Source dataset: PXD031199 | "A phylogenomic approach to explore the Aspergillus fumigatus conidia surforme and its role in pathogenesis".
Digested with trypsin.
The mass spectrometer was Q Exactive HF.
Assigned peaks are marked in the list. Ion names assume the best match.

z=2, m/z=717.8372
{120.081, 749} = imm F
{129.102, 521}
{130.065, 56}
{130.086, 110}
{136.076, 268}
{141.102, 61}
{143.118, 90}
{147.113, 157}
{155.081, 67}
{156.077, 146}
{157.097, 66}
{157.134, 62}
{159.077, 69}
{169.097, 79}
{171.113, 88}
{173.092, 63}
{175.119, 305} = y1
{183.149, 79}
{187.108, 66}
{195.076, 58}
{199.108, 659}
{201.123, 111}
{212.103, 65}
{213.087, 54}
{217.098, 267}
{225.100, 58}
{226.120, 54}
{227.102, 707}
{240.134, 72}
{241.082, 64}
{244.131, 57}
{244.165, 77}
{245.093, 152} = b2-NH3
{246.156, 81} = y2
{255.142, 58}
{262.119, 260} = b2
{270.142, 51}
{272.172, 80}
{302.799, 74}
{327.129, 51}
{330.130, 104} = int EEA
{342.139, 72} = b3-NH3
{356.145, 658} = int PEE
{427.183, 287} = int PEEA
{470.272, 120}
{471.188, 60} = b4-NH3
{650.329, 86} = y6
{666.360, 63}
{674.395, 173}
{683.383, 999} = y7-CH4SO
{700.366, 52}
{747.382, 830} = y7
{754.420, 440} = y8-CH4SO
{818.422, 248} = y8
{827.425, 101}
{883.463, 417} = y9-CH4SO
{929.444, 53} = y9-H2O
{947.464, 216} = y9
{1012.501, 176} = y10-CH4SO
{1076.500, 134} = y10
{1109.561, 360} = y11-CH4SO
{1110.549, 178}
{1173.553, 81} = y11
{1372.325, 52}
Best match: FNPEEAPSGM(ox)LAR [fair]; or FNPEEAPSGM(ox)IAR [speculative]
The I/L forms fit the peaks equally well.